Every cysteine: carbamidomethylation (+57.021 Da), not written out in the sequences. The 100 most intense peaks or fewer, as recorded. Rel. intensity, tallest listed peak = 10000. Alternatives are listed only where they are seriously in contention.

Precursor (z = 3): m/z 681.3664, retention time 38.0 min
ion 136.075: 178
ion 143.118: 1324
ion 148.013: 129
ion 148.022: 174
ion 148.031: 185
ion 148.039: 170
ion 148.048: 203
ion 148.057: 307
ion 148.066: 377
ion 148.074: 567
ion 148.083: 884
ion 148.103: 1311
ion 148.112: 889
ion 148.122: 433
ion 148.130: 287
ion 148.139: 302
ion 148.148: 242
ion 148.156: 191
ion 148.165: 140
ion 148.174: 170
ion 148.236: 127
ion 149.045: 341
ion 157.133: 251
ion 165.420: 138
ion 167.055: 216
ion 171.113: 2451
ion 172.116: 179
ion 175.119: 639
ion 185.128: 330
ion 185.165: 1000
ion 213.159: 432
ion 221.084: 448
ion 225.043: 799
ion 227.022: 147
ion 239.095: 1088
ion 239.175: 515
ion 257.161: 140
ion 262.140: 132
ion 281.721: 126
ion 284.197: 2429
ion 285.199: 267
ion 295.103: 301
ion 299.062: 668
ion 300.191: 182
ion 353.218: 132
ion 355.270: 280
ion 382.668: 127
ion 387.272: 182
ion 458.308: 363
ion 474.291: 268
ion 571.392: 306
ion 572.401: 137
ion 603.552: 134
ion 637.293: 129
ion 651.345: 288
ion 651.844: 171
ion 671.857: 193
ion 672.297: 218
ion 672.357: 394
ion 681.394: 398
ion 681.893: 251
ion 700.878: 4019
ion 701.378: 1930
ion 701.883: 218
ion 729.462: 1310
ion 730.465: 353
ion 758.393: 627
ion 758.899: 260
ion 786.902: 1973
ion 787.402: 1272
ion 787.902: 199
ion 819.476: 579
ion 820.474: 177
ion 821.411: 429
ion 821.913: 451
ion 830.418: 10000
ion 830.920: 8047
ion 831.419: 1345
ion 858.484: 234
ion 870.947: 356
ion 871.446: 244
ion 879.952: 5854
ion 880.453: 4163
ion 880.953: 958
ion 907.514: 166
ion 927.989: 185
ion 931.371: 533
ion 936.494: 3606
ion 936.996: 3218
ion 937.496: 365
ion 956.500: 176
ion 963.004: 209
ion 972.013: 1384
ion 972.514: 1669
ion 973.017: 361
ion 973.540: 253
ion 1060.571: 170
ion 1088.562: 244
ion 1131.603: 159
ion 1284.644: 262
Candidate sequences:
  VALVSGDVGRDEDSALALVR [confident]
Precursor error: -1.5 ppm; Share of listed intensity explained: 80%; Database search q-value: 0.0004; Stretches of unproven order: G9-R10, D11-D13, S14-A15, L18-V19
What each peak is:
y1 175.119
y3 387.272
y4 458.308
y5 571.392
y7 729.462
y10 1088.562
y12++ 651.345
y13++ 700.878
y14++ 758.393
y15++ 786.902
y16++ 830.418
y17++ 879.952
y18++ 936.494
y19++ 972.013
b2 171.113
b3 284.197
y2-NH3 257.161
y9-NH3 956.500
y12-NH3 1284.644
y16-H2O++ 821.411
y17-H2O++ 870.947
y18-NH3++ 927.989
y19-H2O++ 963.004
a2 143.118
internal AL-CO 157.133
internal AL 185.128
internal LV-CO 185.165
internal LV 213.159
internal LVS 300.191
b2 13C 172.116
b3 13C 285.199
y12++ 13C 651.844
y13++ 13C 701.378
y13++ 13C2 701.883
y7 13C 730.465
y14++ 13C 758.899
y15++ 13C 787.402
y15++ 13C2 787.902
y16-H2O++ 13C 821.913
y16++ 13C 830.920
y16++ 13C2 831.419
y17-H2O++ 13C 871.446
y17++ 13C 880.453
y17++ 13C2 880.953
y18++ 13C 936.996
y18++ 13C2 937.496
y19++ 13C 972.514
y19++ 13C2 973.017

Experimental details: Proteins were proteolysed with trypsin. Data were collected on Orbitrap Fusion.